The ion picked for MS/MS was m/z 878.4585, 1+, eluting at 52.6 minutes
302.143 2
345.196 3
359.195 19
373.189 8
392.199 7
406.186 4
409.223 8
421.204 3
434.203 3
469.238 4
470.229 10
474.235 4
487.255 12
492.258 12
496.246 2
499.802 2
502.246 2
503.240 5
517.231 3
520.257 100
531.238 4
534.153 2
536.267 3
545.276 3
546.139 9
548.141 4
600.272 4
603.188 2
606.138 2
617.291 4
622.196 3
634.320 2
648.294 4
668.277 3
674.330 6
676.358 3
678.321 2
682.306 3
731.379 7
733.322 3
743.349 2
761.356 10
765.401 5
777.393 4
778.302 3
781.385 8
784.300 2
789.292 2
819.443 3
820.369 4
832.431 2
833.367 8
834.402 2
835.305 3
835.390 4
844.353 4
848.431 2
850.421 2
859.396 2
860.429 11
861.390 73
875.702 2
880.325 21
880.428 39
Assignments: y4 at 359.195, y5 +Q at 487.255, y6 +F at 634.320, y7 +P at 731.379, b3 +FPF at 392.199, b4 +Q at 520.257, b6 +PG at 674.330, b7 +S at 761.356, y5-18 at 469.238, y5-17 at 470.229, b4-18 at 502.246, b4-17 at 503.240, b5-17 at 600.272, b7-18 at 743.349, a4 at 492.258, p-18 at 860.429, internal PFQ at 373.189
Candidate peptides: {"FPFQPGSV": "confident, 99%"}
Mods: none; Calculated mass: 877.4334 Da; Intensity explained: 44%; Bond coverage: 6 of 7; Protein match: Galectin-1 (LGALS1, P09382); Protein positions: 78-85; Species: Homo sapiens

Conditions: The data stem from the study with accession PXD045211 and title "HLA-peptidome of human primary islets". The sample analysed here came from Homo sapiens. Islets lysed by bead beating in IGEPAL buffer; HLA-I complexes immunoprecipitated with W6/32 beads, peptides acid-eluted, 5 kDa filtered, C18 cleaned; nanoElute Aurora C18 60 min gradient on timsTOF SCP, DDA-PASEF. Sample conditions: material: pancreatic islets; clinical group: non-diabetic donor; treatment: none (untreated); extract: HLA class I-bound peptides (W6/32 immunoprecipitation). The peptides under study were measured in the absence of a protease digestion step. Instrument used: timsTOF SCP.